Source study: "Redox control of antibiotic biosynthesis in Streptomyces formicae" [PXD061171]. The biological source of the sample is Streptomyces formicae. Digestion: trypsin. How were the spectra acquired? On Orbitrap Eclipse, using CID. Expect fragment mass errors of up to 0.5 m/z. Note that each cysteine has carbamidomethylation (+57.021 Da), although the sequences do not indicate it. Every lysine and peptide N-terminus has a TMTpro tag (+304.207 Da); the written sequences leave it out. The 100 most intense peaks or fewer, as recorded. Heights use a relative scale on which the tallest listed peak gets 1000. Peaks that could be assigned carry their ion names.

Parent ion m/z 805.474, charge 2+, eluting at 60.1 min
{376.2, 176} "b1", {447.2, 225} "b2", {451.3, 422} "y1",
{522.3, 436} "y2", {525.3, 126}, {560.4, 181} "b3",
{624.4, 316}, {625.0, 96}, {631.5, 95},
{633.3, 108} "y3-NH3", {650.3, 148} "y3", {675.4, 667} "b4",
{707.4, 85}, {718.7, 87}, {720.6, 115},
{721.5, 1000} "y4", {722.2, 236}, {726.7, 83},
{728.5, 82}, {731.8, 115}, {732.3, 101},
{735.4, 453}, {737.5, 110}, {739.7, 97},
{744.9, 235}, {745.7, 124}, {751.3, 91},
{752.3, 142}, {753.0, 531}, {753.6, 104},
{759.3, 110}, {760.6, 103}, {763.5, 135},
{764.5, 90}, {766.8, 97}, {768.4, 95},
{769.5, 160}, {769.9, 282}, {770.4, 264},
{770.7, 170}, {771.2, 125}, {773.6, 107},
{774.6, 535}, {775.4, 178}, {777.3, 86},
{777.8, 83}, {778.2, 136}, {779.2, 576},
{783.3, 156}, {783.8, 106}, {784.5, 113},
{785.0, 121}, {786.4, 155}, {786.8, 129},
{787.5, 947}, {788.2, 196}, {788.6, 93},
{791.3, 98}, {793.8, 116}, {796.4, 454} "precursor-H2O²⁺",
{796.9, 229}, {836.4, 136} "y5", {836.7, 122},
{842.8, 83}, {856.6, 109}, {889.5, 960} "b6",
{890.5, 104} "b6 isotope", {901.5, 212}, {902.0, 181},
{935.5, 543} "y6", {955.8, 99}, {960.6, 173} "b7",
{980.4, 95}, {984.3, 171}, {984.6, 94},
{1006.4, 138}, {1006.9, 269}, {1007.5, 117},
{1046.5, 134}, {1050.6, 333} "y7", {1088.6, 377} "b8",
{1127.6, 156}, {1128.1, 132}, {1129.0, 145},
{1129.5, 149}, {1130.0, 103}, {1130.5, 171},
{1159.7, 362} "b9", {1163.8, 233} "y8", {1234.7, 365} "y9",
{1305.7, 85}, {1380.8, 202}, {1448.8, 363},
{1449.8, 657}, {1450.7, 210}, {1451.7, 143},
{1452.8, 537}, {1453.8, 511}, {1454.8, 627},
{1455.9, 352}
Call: AALDVDAQAK (99%)
PTMs: only the fixed ones
Chemical formula: C58[13C]14H122N14[15N]4O22
Calculated monoisotopic mass: 1608.9332 Da
Source protein: Glutamyl-tRNA reductase (hemA, A0A291QDA0)
Measured neutral mass: 1608.933 Da
Order taken from the database: none